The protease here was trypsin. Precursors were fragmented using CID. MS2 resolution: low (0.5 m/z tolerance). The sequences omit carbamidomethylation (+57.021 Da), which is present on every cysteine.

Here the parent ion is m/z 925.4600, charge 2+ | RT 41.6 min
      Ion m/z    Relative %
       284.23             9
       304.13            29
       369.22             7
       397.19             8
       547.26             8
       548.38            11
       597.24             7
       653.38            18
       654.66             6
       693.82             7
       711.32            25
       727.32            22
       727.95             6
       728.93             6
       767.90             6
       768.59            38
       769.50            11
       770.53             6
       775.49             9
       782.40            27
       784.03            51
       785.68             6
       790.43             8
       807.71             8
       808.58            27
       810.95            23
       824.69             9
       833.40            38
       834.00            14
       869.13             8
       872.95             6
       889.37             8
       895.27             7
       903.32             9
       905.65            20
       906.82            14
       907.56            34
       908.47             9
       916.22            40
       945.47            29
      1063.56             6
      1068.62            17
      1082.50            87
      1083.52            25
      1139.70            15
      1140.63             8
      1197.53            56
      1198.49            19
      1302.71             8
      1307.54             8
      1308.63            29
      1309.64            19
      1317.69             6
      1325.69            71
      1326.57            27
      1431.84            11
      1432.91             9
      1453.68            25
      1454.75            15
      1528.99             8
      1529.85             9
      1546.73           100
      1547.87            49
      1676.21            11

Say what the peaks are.
304.13 y2, 548.38 y4, 711.32 y5, 782.40 y6, 945.47 y7, 1082.50 y8, 1197.53 y9, 1325.69 y10, 1453.68 y11, 727.32 y11^2, 784.03 y12^2, 833.40 y13^2, 869.13 y14^2, 284.23 b3, 397.19 b4, 653.38 b6, 768.59 b7, 905.65 b8, 1068.62 b9, 1139.70 b10, 1302.71 b11, 1431.84 b12, 1546.73 b13, 1307.54 y10-18, 1308.63 y10-17, 1529.85 b13-17, 369.22 a4, 916.22 precursor-18^2, 769.50 b7 M+1, 906.82 b8 M+1, 1083.52 y8 M+1, 1140.63 b10 M+1, 1198.49 y9 M+1, 1309.64 y10-17 M+1, 1326.57 y10 M+1, 1432.91 b12 M+1, 1454.75 y11 M+1, 1547.87 b13 M+1

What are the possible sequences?
* LAVLKQDHYAYEDER (99%)

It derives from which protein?
ABC transporter ATP-binding protein (NWMN_1303, A0A0H3KCP0), residues 66 to 80.

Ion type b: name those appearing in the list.
b3, b4, b6, b7, b8, b9, b10, b11, b12 and b13.

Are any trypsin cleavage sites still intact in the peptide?
1: after K5.

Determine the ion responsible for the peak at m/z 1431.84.
m/z 1431.84 is b12: the first 12 residues (LAVLKQDHYAYE), charge 1+.